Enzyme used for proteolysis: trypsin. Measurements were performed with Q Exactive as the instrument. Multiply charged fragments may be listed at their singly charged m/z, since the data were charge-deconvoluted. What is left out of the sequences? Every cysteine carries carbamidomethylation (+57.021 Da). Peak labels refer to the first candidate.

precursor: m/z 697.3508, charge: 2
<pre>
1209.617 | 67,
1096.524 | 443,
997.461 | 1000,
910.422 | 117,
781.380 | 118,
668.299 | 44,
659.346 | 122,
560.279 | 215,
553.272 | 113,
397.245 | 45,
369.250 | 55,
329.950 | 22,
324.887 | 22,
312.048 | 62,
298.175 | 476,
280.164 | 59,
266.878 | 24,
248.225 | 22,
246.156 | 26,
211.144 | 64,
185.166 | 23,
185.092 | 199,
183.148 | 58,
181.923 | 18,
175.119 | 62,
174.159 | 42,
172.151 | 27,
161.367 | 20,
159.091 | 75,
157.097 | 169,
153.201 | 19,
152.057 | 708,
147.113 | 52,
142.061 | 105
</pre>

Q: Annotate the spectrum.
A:
a2 157.097
y1 175.119
int. PL-CO 183.148
b2 185.092
int. PL 211.144
b3-H2O 280.164
b3 298.175
a4 369.250
b4 397.245
y4 553.272
y5 668.299
y6 781.380
y7 910.422
y8 997.461
y9 1096.524
y10 1209.617

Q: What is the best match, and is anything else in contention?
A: SPLVSEIDQSYR
Match confidence: 99%

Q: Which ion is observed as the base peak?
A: The peak at m/z 997.461 is the ion y8, which here means the last 8 residues (SEIDQSYR), charge 1+.

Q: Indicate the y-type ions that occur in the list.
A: y1, y4, y5, y6, y7, y8, y9 and y10.

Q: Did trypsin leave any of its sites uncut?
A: No.